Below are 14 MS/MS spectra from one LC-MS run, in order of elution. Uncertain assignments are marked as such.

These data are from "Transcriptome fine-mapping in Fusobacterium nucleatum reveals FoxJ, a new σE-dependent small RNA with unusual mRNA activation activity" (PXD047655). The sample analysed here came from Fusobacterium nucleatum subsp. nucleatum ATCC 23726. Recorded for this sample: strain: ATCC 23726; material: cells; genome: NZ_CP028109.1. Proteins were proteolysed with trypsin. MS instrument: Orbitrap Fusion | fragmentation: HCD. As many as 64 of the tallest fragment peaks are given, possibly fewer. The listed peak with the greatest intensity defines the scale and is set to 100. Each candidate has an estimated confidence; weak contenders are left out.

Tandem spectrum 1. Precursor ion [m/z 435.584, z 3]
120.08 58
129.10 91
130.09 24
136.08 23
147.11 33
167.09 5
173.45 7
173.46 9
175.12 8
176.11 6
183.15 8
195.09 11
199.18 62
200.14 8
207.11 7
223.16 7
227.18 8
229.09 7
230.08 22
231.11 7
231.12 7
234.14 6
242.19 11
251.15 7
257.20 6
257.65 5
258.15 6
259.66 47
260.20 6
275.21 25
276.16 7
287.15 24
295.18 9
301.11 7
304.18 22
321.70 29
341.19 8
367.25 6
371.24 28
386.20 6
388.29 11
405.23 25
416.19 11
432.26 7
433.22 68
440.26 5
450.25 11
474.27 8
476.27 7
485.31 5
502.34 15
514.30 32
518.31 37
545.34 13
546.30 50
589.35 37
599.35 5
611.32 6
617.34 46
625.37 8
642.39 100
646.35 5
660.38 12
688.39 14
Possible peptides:
1. FREIAAN(+0.98)NLKK 95%
Bonds covered: 8 of 10 | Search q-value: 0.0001
Explained peaks:
y(1)-H2O	129.10
b(3)	433.22
F immonium	120.08
b(4)	546.30
b(5)	617.34
a(4)	518.31
a(5)	589.35
y(1)	147.11
y(2)	275.21
a(3)	405.23
b(2)-NH3	287.15
y(1)-NH3	130.09
b(2)	304.18
y(4)	502.34
b(3)-NH3	416.19
y(3)	388.29
internal AN(+0.98)N	301.11
y(2)-H2O	257.20
y(4)-NH3	485.31

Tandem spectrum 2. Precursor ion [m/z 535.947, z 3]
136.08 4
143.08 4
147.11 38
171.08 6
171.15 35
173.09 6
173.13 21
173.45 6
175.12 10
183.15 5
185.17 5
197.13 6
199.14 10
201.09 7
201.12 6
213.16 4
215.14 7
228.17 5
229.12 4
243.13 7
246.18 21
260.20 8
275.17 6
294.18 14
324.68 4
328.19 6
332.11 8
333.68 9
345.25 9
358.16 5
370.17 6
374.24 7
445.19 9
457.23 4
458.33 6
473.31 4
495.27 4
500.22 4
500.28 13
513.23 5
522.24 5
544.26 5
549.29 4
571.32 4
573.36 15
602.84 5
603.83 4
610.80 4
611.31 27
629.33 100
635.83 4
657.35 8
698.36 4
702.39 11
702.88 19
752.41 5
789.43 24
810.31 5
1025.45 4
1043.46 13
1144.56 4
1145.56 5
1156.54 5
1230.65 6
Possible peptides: unassigned

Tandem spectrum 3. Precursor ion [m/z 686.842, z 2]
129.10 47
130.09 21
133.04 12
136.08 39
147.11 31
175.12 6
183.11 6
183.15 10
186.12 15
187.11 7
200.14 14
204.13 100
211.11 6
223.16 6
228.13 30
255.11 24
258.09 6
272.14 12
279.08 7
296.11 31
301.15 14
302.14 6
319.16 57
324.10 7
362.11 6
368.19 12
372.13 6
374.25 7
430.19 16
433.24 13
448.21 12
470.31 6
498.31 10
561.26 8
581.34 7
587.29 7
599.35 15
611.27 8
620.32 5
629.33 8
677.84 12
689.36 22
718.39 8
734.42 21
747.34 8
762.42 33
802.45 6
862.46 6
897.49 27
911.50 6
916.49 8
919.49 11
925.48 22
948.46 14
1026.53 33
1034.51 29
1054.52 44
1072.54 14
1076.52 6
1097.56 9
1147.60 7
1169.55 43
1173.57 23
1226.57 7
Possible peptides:
1. DRIITYYEN(+0.98)GK 99%
Bonds covered: 9 of 10 | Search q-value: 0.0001
Explained peaks:
y(2)	204.13
y(3)	319.16
y(1)-H2O	129.10
b(8)	1054.52
b(9)	1169.55
Y immonium	136.08
b(6)	762.42
a(8)	1026.53
y(1)	147.11
a(7)	897.49
b(2)-NH3	255.11
b(7)	925.48
a(6)	734.42
y(1)-NH3	130.09
y(4)-H2O	430.19
y(2)-H2O	186.12
b(5)	599.35
y(3)-H2O	301.15
b(3)-NH3	368.19
b(2)	272.14
precursor-H2O++	677.84
y(4)	448.21
b(4)	498.31
y(5)	611.27
y(10)++	629.33
y(2)-NH3	187.11
b(10)	1226.57
b(5)-H2O	581.34
y(3)-NH3	302.14
a(4)	470.31
y(10)-H2O++	620.32

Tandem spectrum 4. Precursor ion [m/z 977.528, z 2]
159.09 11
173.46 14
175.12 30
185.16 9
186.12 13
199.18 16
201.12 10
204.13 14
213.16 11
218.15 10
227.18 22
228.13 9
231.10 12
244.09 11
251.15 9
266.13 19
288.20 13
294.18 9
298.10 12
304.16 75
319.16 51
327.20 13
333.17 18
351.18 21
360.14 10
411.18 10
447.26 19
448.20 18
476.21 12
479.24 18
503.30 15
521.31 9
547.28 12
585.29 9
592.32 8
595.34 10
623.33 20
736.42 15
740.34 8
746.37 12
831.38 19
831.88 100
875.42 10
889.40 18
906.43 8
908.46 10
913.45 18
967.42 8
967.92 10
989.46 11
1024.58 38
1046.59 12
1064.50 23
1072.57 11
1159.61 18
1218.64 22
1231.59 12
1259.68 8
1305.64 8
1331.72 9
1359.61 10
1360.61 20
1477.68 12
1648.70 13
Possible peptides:
1. IIVC(+57.02)HLGN(+0.98)GASITAVKDGK 90%
Bonds covered: 7 of 18 | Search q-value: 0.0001
Explained peaks:
y(3)	319.16
y(13)	1218.64
b(2)	227.18
b(5)	623.33
y(4)	447.26
a(2)	199.18
b(6)	736.42
y(2)	204.13
y(2)-H2O	186.12
y(11)	1046.59
a(5)	595.34
b(8)	908.46
y(14)	1331.72

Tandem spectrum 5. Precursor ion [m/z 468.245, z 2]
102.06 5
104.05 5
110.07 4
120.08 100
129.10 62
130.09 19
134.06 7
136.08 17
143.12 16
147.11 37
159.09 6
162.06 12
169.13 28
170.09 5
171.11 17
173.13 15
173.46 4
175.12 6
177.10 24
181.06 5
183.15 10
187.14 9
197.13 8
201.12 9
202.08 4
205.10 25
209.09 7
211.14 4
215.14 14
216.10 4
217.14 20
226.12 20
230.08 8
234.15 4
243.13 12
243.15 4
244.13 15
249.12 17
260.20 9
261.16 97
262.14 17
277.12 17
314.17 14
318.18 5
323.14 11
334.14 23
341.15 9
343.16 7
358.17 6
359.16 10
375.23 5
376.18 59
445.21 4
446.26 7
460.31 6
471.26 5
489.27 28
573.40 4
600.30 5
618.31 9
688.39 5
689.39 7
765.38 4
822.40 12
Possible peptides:
1. LGFEIN(+0.98)NK 85%
2. LGFEINN(+0.98)K 10%
Same sequence; the site is what is uncertain.
Bonds covered: 7 of 7 | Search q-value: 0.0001
Explained peaks for the first candidate:
F immonium	120.08
y(2)	261.16
y(1)-H2O	129.10
y(3)	376.18
y(1)	147.11
y(4)	489.27
internal GF	205.10
internal GF-CO	177.10
internal GFE	334.14
y(1)-NH3	130.09
internal FE-CO	249.12
internal FE	277.12
b(2)	171.11
a(2)	143.12
y(2)-NH3	244.13
internal EI-CO	215.14
internal EI	243.13
y(7)	822.40
y(3)-NH3	359.16
y(5)	618.31
internal N(+0.98)N	230.08
internal IN(+0.98)N	343.16
y(3)-H2O	358.17
y(5)-H2O	600.30
y(4)-H2O	471.26
b(3)	318.18
E immonium	102.06
y(6)	765.38
internal N(+0.98)N-CO	202.08
y(2)-H2O	243.15

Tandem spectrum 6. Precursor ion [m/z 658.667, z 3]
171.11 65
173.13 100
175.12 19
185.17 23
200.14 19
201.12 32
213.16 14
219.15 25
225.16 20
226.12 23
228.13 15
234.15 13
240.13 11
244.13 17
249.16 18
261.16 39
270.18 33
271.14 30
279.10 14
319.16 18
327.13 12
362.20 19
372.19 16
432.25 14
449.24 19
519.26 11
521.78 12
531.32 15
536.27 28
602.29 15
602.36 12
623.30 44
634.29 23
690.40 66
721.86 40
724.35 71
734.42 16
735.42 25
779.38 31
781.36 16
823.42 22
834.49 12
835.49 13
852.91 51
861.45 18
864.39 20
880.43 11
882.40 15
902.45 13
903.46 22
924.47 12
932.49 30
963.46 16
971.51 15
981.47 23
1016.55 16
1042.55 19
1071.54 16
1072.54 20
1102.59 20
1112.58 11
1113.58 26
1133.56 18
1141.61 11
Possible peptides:
1. GLVFDGGK(+14.02)DFTVTSSSTNK 75%
2. GLVFDGGKD(+14.02)FTVTSSSTNK 10%
Same sequence; the site is what is uncertain.
Explained peaks for the first candidate:
y(7)	724.35
b(2)	171.11
y(16)++	852.91
y(6)	623.30
y(14)++	721.86
y(2)	261.16
b(3)	270.18
y(15)++	779.38
y(5)	536.27
y(8)	823.42
b(9)	903.46
y(10) M+1	1072.54
y(4)	449.24
y(3)	362.20
b(11)-H2O	1133.56
y(2)-NH3	244.13
internal DGGK(+14.02)	372.19
y(10)	1071.54
y(17)++	902.45
y(9)	924.47

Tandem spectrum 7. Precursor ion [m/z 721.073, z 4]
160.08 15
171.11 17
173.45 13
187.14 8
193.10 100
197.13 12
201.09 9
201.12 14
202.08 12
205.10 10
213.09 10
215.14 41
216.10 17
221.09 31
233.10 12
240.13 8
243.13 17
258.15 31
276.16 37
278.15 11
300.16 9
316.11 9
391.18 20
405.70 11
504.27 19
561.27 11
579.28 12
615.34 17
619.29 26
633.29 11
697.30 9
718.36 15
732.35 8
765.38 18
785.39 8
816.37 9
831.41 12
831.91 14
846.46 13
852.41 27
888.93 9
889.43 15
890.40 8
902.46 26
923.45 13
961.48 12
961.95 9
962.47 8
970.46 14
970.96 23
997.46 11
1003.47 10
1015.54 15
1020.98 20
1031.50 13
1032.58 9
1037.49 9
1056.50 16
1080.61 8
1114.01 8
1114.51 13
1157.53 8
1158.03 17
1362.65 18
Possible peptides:
1. GYMTNSDATYDAMRN(+0.98)NIDKVDIDEK picked at isotope +1 45%
2. GYMTNSDATYDAMRNN(+0.98)IDKVDIDEK picked at isotope +1 40%
Explained peaks for the first candidate:
a(2)	193.10
y(2)	276.16
y(2)-H2O	258.15
b(2)	221.09
y(5)	619.29
y(16)++ M+1	970.96
y(3)	391.18
y(17)++	1020.98
y(4)	504.27
y(20)++ M+1	1158.03
y(18)++	1056.50
y(15)++ M+1	889.43
y(6)	718.36
y(16)++	970.46
y(14)++ M+1	831.91
y(19)++ M+1	1114.51
y(7)	846.46
y(14)++	831.41
y(8)	961.48
y(15)++	888.93
y(16)-NH3++	961.95
y(20)++	1157.53
y(19)++	1114.01

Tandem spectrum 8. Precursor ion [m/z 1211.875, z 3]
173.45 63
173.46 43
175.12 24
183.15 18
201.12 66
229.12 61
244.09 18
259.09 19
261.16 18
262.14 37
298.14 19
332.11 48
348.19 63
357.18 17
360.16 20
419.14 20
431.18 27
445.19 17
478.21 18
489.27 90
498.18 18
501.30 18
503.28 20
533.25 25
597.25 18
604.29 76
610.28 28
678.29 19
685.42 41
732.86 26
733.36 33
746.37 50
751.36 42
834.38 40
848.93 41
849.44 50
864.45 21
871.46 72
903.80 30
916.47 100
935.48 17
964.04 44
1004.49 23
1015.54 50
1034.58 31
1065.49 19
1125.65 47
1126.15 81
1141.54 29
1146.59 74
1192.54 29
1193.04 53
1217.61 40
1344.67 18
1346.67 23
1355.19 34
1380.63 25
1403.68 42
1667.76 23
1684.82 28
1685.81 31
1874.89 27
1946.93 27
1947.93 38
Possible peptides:
1. DIMSSEDVEEIPTEGAFNPEYHHAVGVEASEDK picked at isotope +2 85%
Bonds covered: 10 of 32 | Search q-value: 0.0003
Explained peaks:
a(2)	201.12
b(2)	229.12
y(22)++ M+1	1193.04
y(8)	834.38
y(2)	262.14
y(22)++	1192.54
y(11)	1141.54
y(10)	1004.49
y(15)	1667.76
b(3)	360.16
y(6)	678.29
y(4)	478.21

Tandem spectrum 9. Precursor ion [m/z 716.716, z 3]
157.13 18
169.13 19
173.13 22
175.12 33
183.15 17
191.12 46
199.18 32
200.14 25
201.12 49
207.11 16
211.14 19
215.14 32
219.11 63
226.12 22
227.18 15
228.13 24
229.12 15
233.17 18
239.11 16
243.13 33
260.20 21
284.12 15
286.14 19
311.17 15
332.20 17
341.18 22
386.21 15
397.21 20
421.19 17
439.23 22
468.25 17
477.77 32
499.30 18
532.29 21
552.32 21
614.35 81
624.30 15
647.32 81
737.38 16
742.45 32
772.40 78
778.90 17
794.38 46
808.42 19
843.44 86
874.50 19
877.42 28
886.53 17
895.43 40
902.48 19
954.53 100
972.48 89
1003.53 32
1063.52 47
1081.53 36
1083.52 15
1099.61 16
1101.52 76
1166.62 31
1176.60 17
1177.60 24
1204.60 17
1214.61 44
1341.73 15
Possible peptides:
1. DRIFN(+0.98)FTVSIPDKPGELAK 90%
Bonds covered: 8 of 18 | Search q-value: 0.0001
Explained peaks:
y(9)	954.53
b(5)	647.32
y(6)	614.35
y(2)-NH3	201.12
b(9)-H2O	1063.52
b(6)	794.38
b(7)	895.43
b(9)	1081.53
y(7)	742.45
y(9)++	477.77
b(7)-H2O	877.42
y(2)-H2O	200.14
b(10)-NH3	1177.60
internal PDK	341.18
b(4)	532.29
internal PGEL	397.21
internal PGELA	468.25
b(10)-H2O	1176.60
internal PGE	284.12
internal PDKPGE	624.30

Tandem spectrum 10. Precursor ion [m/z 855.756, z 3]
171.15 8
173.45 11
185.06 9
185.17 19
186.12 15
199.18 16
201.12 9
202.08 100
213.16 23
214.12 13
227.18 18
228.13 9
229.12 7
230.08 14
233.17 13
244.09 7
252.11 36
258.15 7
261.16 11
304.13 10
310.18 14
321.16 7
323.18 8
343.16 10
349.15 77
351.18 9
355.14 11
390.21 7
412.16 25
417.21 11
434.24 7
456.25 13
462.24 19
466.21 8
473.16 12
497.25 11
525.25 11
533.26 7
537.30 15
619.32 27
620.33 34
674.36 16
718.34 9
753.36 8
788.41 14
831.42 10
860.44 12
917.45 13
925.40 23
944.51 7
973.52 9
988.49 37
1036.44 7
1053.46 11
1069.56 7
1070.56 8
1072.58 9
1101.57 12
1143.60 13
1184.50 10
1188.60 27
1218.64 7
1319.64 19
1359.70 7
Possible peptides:
1. SNFIIVVNDNEMSIAENHGGLYK picked at isotope +1 85%
2. SNFIIIVNDNDMSIAENHGGLYK picked at isotope +1 10%
More than one sequence is compatible with the scan.
Bonds covered: 12 of 22 | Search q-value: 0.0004
Explained peaks for the first candidate:
b(2)	202.08
b(3)	349.15
y(9)	988.49
internal HGG	252.11
y(11)	1188.60
b(4)	462.24
y(12)	1319.64
y(6)	674.36
y(5)	537.30
y(7)	788.41
y(2)	310.18
y(8)	917.45
y(10)	1101.57
internal NDNE	473.16
b(2)-NH3	185.06
internal GGL	228.13
a(3)	321.16
a(4)	434.24

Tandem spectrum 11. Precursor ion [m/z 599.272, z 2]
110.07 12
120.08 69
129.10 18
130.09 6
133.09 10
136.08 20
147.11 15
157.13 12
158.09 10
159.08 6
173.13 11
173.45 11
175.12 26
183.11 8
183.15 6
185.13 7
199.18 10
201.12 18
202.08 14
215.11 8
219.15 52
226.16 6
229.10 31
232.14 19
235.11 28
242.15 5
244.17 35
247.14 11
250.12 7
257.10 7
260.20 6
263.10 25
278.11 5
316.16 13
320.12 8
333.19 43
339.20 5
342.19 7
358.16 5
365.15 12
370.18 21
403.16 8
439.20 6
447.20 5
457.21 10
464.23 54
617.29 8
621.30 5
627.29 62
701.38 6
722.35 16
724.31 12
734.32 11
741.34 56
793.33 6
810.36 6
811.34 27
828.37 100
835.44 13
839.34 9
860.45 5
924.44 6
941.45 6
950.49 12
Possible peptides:
1. C(+39.99)LLSNYMTGR 75%
Explained peaks:
y(7)	828.37
y(5)	627.29
y(6)	741.34
y(4)	464.23
y(3)	333.19
a(2)	229.10
y(7)-NH3	811.34
y(1)	175.12
b(3)	370.18
Y immonium	136.08
y(2)	232.14
internal LS	201.12
internal SN	202.08
y(3)-NH3	316.16
internal SNY	365.15
y(6)-NH3	724.31
b(6)	734.32
internal LS-CO	173.13
y(1)-NH3	158.09
b(4)	457.21
internal LS-H2O	183.11
y(2)-NH3	215.11
b(2)	257.10
internal NY-CO	250.12
a(3)	342.19
internal TG	159.08
y(8)	941.45
b(4)-H2O	439.20
y(7)-H2O	810.36
y(4)-NH3	447.20
internal NY	278.11

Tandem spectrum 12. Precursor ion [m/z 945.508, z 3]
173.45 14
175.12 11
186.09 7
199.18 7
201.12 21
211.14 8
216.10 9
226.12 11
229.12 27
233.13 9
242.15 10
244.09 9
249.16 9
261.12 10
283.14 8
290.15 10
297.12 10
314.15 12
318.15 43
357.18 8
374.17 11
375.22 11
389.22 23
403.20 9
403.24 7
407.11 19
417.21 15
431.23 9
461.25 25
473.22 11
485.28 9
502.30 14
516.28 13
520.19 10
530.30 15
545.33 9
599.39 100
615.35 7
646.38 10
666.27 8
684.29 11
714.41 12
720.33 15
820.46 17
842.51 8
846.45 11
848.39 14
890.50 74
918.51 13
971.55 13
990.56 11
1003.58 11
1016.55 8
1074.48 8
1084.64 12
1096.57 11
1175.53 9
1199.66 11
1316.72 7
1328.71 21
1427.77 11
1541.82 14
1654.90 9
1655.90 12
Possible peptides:
1. GPYVLISSQAYLNVEDIEKDPIITR picked at isotope +1 98%
Bonds covered: 15 of 24 | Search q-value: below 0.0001
Explained peaks:
y(5)	599.39
b(3)	318.15
a(4)	389.22
y(11)	1328.71
b(5)	530.30
b(4)	417.21
a(5)	502.30
y(13)	1541.82
y(8)	971.55
y(9)	1084.64
y(14) M+1	1655.90
y(6)	714.41
y(10)	1199.66
y(1)	175.12
internal SSQA	374.17
y(12)	1427.77
a(3)	290.15
y(14)	1654.90
y(7)	842.51
b(10)	1016.55

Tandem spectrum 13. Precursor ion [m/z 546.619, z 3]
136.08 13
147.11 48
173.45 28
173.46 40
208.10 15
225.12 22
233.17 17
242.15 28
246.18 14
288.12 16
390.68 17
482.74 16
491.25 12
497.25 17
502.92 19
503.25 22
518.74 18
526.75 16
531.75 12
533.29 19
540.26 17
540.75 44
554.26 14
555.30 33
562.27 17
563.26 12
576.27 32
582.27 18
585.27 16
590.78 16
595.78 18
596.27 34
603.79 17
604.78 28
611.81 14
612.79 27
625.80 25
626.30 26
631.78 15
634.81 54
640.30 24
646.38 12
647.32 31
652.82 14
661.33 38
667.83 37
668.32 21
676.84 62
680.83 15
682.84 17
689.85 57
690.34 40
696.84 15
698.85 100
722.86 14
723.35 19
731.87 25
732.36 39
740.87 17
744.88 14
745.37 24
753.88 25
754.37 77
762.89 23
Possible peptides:
1. IQGTEGALALISEAVK, carrying a calcium ion in place of two protons (+37.947 Da) at an undetermined site 35%
Explained peaks:
y(14)++	698.85
y(15)-NH3++	754.37
y(14)-H2O++	689.85
y(1)	147.11
y(14)-NH3++	690.34
b(2)	242.15
y(15)-H2O++	753.88
y(15)++	762.89
b(2)-NH3	225.12
y(5)	533.29
internal SEA	288.12
y(2)	246.18
y(6)	646.38

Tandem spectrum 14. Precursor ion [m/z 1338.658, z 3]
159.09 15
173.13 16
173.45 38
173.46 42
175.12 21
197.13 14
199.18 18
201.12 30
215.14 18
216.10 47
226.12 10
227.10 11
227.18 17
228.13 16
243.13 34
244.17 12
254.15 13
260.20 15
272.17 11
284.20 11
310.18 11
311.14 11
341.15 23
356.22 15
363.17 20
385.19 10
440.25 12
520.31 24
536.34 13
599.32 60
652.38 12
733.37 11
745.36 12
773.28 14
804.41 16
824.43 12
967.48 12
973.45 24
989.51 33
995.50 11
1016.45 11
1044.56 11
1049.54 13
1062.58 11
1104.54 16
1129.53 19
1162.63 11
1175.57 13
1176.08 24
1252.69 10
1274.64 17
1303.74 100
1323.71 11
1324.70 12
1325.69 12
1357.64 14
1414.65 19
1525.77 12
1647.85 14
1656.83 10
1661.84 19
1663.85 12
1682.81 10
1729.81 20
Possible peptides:
1. IEFPEN(+0.98)MEGDIIINTTPVGMYPNIHDNLVNEEILK picked at isotope +1 25%
2. IEFPENMEGDIIIN(+0.98)TTPVGMYPNIHDNLVNEEILK picked at isotope +1 20%
3. IEFPENMEGDIIINTTPVGMYPNIHDNLVNEEILK picked at isotope +2 5%
The 1 Da shift has two readings: isotope or deamidation.
Explained peaks for the first candidate:
b(2)	243.13
a(2)	215.14
y(2)	260.20
y(14)	1647.85
y(18)++	1049.54
y(11) M+1	1324.70
y(14)++	824.43
y(11)	1323.71
b(30)-H2O++	1682.81